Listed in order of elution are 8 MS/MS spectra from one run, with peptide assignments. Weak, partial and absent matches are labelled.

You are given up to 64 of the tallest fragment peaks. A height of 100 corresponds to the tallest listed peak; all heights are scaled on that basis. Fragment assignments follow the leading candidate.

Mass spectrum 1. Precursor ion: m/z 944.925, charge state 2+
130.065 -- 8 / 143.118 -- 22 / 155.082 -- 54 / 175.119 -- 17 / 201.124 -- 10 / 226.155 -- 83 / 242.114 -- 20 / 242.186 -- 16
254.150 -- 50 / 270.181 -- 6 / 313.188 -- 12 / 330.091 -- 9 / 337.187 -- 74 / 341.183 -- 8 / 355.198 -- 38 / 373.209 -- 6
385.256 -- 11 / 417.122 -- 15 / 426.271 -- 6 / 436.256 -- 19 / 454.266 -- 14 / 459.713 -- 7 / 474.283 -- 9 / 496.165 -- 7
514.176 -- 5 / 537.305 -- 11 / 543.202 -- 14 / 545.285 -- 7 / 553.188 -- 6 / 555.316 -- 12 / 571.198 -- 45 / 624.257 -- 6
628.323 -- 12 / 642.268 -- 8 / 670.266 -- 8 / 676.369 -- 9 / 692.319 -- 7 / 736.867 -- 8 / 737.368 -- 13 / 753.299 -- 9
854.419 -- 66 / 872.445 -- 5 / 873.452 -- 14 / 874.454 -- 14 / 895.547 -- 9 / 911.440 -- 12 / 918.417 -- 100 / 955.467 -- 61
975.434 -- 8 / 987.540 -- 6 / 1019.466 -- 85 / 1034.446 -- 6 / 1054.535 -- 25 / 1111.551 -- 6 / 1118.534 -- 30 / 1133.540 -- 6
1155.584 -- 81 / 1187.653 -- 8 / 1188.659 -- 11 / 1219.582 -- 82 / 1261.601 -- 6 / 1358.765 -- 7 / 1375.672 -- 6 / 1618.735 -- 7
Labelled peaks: 918.417 -> y(7), 1019.466 -> y(8), 1219.582 -> y(10), 1155.584 -> y(10)-CH4SO, 854.419 -> y(7)-CH4SO, 955.467 -> y(8)-CH4SO, 254.150 -> int(PGV), 571.198 -> b(5), 355.198 -> int(PGVT), 1118.534 -> y(9), 1054.535 -> y(9)-CH4SO, 242.114 -> int(SPG), 175.119 -> y(1), 417.122 -> b(3), 454.266 -> int(PGVTV), 543.202 -> a(5), 737.368 -> y(13)^2+ isotope, 555.316 -> int(PGVTVT), 628.323 -> y(5)-CH4SO, 385.256 -> y(3), 330.091 -> b(2), 753.299 -> b(7)-H2O, 642.268 -> a(6), 736.867 -> y(13)^2+, 670.266 -> b(6), 341.183 -> int(SPGV), 496.165 -> b(4)-H2O, 545.285 -> y(4), 692.319 -> y(5), 553.188 -> b(5)-H2O, 1375.672 -> y(12), 514.176 -> b(4)
Top candidate: C[Pyro-carbamidomethyl]WSPGVTVTPEM[Oxidation]C[Carbamidomethyl]PIR
Confidence in the match: moderate
Next best: none
Neutral mass: 1887.835 Da

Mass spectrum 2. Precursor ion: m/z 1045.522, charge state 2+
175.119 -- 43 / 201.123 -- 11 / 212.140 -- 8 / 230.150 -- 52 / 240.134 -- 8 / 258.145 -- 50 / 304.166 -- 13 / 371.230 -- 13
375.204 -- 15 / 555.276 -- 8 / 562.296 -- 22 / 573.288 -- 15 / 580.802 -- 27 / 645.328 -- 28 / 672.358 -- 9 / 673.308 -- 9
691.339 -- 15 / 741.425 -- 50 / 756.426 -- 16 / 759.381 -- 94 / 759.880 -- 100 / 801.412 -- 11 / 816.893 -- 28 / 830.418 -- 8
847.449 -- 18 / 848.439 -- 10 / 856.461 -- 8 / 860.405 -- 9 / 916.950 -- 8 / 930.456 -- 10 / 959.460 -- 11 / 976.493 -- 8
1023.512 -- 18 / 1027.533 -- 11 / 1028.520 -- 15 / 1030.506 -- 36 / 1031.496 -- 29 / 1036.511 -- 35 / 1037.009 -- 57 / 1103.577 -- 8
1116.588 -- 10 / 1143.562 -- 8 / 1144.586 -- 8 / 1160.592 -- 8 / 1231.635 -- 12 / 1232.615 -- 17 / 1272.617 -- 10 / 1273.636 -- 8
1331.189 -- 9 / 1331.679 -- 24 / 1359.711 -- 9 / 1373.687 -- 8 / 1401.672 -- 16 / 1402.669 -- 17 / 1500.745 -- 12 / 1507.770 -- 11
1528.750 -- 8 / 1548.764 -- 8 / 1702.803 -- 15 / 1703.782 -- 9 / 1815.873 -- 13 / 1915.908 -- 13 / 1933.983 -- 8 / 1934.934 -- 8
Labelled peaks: 759.880 -> y(13)^2+ isotope, 759.381 -> y(13)^2+, 1037.009 -> precursor-NH3^2+, 230.150 -> a(2), 258.145 -> b(2), 175.119 -> y(1), 1030.506 -> y(9)-NH3, 1036.511 -> precursor-H2O^2+, 816.893 -> y(14)^2+, 645.328 -> y(11)^2+, 580.802 -> y(10)^2+, 562.296 -> y(5), 847.449 -> y(7), 1402.669 -> y(12)-NH3 isotope, 1401.672 -> y(12)-NH3, 691.339 -> y(6), 1702.803 -> y(15)-NH3, 573.288 -> b(5), 371.230 -> b(3), 1915.908 -> b(17), 1815.873 -> y(16)-NH3, 1500.745 -> y(13)-NH3, 801.412 -> b(7), 201.123 -> int(LS), 959.460 -> y(8)-NH3, 930.456 -> b(8), 1272.617 -> y(11)-NH3, 672.358 -> b(6), 860.405 -> y(15)^2+, 830.418 -> y(7)-NH3, 1143.562 -> y(10)-NH3, 1160.592 -> y(10), 976.493 -> y(8), 1528.750 -> b(13), 240.134 -> b(2)-H2O, 916.950 -> y(16)^2+, 555.276 -> b(5)-H2O
Top candidate: [Carbamidomethyl]-SLLSDVEELAERETQASR
Confidence in the match: moderate
Next best: none
Neutral mass: 2089.029 Da

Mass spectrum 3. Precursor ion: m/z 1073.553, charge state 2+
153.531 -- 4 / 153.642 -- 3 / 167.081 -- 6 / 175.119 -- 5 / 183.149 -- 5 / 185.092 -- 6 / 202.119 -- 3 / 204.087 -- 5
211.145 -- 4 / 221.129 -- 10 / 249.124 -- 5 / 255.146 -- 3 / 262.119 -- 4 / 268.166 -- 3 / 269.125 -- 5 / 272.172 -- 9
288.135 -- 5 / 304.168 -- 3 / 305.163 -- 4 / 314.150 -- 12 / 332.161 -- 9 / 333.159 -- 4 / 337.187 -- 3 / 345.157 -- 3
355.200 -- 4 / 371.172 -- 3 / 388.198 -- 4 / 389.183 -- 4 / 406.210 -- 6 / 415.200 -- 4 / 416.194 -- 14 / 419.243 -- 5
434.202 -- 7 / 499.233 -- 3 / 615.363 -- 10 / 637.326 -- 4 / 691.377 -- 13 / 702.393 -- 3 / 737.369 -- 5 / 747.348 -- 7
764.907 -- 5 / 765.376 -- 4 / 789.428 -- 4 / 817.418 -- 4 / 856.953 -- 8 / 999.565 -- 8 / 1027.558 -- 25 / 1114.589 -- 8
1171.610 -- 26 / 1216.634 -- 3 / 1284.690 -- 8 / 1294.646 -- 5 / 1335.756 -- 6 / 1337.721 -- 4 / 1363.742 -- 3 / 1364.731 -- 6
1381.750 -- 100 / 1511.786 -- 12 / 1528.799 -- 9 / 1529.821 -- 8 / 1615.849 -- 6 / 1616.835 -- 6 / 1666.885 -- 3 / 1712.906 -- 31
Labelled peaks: 1381.750 -> y(13), 1712.906 -> y(16), 1171.610 -> y(11), 1027.558 -> y(9), 416.194 -> b(5)-H2O, 691.377 -> y(13)^2+, 1511.786 -> y(14)-NH3, 314.150 -> int(PSF-H2O), 221.129 -> a(2), 615.363 -> y(5), 332.161 -> int(PSF), 272.172 -> y(2), 1528.799 -> y(14), 856.953 -> y(16)^2+, 1114.589 -> y(10), 1284.690 -> y(12), 747.348 -> b(8)-H2O, 434.202 -> b(5), 406.210 -> a(5), 185.092 -> int(PS), 1364.731 -> y(13)-NH3, 167.081 -> int(PS-H2O), 1615.849 -> y(15), 183.149 -> int(PL-CO), 419.243 -> y(3), 288.135 -> b(3)-H2O, 249.124 -> b(2), 764.907 -> y(14)^2+, 175.119 -> y(1), 817.418 -> y(7), 355.200 -> int(PLGS), 211.145 -> int(PL), 262.119 -> int(FGG), 255.146 -> y(2)-NH3, 345.157 -> b(4)-H2O, 268.166 -> int(PLG), 702.393 -> y(6), 1363.742 -> y(13)-H2O
Top candidate: TFGGAPSFPLGSPLS[Formyl]SPVFPR
Confidence in the match: moderate
Next best: TFGGAPSFPLGS[Formyl]PLSSPVFPR, very low
Neutral mass: 2145.091 Da

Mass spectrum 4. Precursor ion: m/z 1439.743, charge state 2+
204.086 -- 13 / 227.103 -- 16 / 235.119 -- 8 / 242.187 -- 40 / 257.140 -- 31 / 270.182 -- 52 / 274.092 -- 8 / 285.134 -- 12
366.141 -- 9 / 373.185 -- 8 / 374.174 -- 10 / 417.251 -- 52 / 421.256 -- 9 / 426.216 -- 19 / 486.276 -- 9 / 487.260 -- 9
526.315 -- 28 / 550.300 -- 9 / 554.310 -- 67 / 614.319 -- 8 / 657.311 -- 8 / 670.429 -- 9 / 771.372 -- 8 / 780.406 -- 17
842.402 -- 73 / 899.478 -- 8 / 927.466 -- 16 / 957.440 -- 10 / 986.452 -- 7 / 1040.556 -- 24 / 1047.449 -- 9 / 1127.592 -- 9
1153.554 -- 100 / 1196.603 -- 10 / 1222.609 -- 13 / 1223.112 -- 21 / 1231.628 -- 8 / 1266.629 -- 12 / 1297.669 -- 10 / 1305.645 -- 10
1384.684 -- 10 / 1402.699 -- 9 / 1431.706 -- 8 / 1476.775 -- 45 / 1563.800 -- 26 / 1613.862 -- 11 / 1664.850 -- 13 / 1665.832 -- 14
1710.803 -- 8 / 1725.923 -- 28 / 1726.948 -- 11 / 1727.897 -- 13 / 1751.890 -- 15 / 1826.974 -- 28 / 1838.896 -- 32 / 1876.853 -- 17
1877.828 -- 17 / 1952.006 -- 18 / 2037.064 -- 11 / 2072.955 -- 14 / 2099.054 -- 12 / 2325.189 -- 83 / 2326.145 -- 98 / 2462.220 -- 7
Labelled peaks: 1153.554 -> y(9), 2325.189 -> y(20), 842.402 -> y(6), 554.310 -> b(4), 417.251 -> b(3), 270.182 -> b(2), 1476.775 -> y(12), 242.187 -> a(2), 1838.896 -> y(16), 257.140 -> int(FH-CO), 526.315 -> a(4), 1725.923 -> b(15), 1563.800 -> y(13), 1040.556 -> b(8), 1223.112 -> y(21)-NH3^2+, 1952.006 -> y(17), 780.406 -> b(6), 227.103 -> int(PE), 927.466 -> b(7), 1751.890 -> y(15), 1222.609 -> y(21)-H2O^2+, 1664.850 -> y(14), 1266.629 -> y(10), 285.134 -> int(FH), 2099.054 -> y(18), 2037.064 -> b(18), 957.440 -> y(7), 1384.684 -> b(12)-H2O, 1196.603 -> b(10)-H2O, 374.174 -> int(PEF), 1297.669 -> b(11)-H2O, 550.300 -> y(4), 421.256 -> y(3), 1127.592 -> b(9), 1402.699 -> b(12), 1231.628 -> y(21)^2+, 899.478 -> a(7), 235.119 -> int(HP), 2462.220 -> y(21)
Top candidate: [Carbamidomethyl]-VIFHPEFLSSTSPLLPVDYEEFVR
Confidence in the match: moderate
Next best: none
Neutral mass: 2877.471 Da

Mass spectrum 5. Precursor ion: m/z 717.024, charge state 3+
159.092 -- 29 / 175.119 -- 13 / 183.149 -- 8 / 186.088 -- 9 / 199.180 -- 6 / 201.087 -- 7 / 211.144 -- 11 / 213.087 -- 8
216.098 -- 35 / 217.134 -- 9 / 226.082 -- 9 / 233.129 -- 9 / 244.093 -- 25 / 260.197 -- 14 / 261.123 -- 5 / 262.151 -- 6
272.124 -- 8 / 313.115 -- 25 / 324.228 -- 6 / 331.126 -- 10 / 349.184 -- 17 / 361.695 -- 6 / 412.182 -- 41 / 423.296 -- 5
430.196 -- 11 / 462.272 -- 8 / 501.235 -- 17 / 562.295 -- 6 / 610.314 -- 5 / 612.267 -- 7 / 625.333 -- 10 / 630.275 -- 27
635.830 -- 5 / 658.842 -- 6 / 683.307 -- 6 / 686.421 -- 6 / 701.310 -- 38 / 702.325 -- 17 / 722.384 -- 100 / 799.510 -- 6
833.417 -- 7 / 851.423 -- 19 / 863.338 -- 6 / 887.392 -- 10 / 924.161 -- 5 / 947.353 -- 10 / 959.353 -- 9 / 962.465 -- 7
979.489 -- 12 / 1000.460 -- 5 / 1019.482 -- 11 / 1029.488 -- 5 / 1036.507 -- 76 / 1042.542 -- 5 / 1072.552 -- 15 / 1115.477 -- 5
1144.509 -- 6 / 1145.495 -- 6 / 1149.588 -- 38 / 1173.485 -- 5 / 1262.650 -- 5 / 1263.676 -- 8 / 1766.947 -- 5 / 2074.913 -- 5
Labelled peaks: 722.384 -> y(6), 1036.507 -> y(9), 412.182 -> b(4)-H2O, 701.310 -> b(7), 1149.588 -> y(10), 216.098 -> a(2), 159.092 -> imm(W), 630.275 -> b(6), 244.093 -> b(2), 313.115 -> b(3)-H2O, 851.423 -> y(7), 349.184 -> y(3), 501.235 -> b(5), 175.119 -> y(1), 979.489 -> y(8), 430.196 -> b(4), 1019.482 -> y(9)-NH3, 887.392 -> b(8), 331.126 -> b(3), 625.333 -> y(5), 226.082 -> b(2)-H2O, 186.088 -> int(GQ), 233.129 -> int(PY-CO), 462.272 -> y(4), 272.124 -> int(AEA), 962.465 -> y(8)-NH3, 833.417 -> y(7)-H2O, 201.087 -> int(AE), 612.267 -> b(6)-H2O, 262.151 -> y(2), 361.695 -> y(6)^2+, 683.307 -> b(7)-H2O, 261.123 -> int(PY), 1000.460 -> b(9)
Top candidate: [Carbamidomethyl]-DASVAEAWLLGQEPYLSSR
Confidence in the match: moderate
Next best: none
Neutral mass: 2148.050 Da

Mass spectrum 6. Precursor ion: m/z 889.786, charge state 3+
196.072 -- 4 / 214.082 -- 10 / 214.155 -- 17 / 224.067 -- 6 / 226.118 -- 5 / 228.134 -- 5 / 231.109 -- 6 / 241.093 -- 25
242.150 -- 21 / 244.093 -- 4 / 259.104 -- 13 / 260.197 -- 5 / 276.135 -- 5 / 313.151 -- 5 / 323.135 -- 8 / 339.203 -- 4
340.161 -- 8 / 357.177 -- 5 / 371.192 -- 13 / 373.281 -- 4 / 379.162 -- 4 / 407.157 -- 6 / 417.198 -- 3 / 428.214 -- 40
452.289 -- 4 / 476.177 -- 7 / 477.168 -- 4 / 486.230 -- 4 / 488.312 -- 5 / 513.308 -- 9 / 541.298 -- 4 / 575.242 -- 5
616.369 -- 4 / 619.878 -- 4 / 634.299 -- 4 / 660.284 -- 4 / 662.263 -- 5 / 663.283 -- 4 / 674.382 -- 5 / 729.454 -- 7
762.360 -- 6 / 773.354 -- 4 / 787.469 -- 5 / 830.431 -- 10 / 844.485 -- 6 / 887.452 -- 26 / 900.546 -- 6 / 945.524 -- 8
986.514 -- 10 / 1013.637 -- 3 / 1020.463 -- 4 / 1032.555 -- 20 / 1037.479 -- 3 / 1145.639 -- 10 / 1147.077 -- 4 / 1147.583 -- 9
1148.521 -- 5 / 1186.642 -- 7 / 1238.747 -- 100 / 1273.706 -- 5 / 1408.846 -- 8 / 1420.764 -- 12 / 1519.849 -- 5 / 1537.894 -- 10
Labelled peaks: 241.093 -> b(2)-H2O, 1032.555 -> y(9), 259.104 -> b(2), 1420.764 -> y(12), 1145.639 -> y(10), 1147.583 -> y(19)-NH3^2+ isotope, 945.524 -> y(8), 340.161 -> b(3)-H2O, 729.454 -> y(6), 231.109 -> a(2), 844.485 -> y(7), 1519.849 -> y(13), 1273.706 -> y(11), 1148.521 -> b(9), 488.312 -> y(4), 260.197 -> y(2), 357.177 -> int(DLQ), 373.281 -> y(3), 1147.077 -> y(19)-NH3^2+, 486.230 -> b(4), 616.369 -> y(5), 417.198 -> int(ISTD)
Top candidate: [Carbamidomethyl]-NSVQQFYSHVFQISTDLQDLIK
Confidence in the match: moderate
Next best: none
Neutral mass: 2666.336 Da

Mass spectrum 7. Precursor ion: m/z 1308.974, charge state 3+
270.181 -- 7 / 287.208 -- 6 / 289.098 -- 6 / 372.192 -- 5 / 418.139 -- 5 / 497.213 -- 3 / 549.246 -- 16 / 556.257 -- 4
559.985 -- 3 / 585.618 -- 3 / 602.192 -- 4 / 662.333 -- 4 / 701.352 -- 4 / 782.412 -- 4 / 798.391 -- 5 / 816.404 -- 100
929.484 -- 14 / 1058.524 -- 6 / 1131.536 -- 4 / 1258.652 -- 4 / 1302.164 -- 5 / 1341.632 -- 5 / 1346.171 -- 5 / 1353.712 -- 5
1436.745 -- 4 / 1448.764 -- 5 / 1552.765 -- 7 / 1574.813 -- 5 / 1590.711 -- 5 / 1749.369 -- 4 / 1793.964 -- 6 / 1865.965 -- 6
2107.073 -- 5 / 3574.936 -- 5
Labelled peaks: 816.404 -> y(8), 549.246 -> y(5), 929.484 -> y(9), 270.181 -> b(2), 1058.524 -> y(10), 289.098 -> int(C[Carbamidomethyl]Q), 418.139 -> int(EC[Carbamidomethyl]Q), 2107.073 -> b(19), 372.192 -> y(4)-NH3, 1590.711 -> y(14), 1341.632 -> b(12), 556.257 -> int(PGLC[Carbamidomethyl]Q), 662.333 -> y(6)
Top candidate: [Carbamyl]-ILC[Carbamidomethyl]PGGEGFRPNPITVILEDIDEC[Carbamidomethyl]QELPGLC[Carbamidomethyl]QGGK
Confidence in the match: very low
Next best: none
Neutral mass: 3923.900 Da

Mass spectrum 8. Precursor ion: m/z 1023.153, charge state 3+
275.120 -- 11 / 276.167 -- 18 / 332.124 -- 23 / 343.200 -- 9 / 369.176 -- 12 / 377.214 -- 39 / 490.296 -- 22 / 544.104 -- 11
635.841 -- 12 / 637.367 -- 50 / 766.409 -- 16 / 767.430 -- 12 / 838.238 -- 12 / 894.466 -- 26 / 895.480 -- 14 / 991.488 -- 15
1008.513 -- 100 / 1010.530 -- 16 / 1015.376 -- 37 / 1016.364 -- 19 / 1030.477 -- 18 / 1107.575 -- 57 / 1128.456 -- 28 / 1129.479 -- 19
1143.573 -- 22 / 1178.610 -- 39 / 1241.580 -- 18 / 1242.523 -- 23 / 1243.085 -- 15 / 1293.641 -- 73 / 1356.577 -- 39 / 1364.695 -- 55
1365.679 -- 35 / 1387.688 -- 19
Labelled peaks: 1008.513 -> y(8), 1293.641 -> y(11), 1107.575 -> y(9), 1364.695 -> y(12), 637.367 -> y(5), 1356.577 -> b(13), 1178.610 -> y(10), 377.214 -> y(3), 1015.376 -> b(10), 1128.456 -> b(11), 894.466 -> y(7), 1143.573 -> b(12)-H3PO4, 490.296 -> y(4), 1030.477 -> b(11)-H3PO4, 276.167 -> y(2), 766.409 -> y(6), 991.488 -> y(8)-NH3
Top candidate: VPSS[Phospho]SYGAGELLDFSLADAVNQEFLTTR
Confidence in the match: very low
Next best: VPSSS[Phospho]YGAGELLDFSLADAVNQEFLTTR, very low; VPS[Phospho]SSYGAGELLDFSLADAVNQEFLTTR, very low; VPSSSY[Phospho]GAGELLDFSLADAVNQEFLTTR, very low
Neutral mass: 3066.437 Da

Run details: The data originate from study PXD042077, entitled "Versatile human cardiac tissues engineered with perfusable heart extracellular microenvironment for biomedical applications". Source organism: Sus scrofa domesticus. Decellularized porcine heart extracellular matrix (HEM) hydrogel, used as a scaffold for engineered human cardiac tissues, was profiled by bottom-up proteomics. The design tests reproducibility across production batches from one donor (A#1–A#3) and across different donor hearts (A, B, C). Recorded for this sample: material: decellularized heart extracellular matrix hydrogel. The protein sample was treated with trypsin for digestion. Recorded with HCD fragmentation (instrument: Q Exactive HF).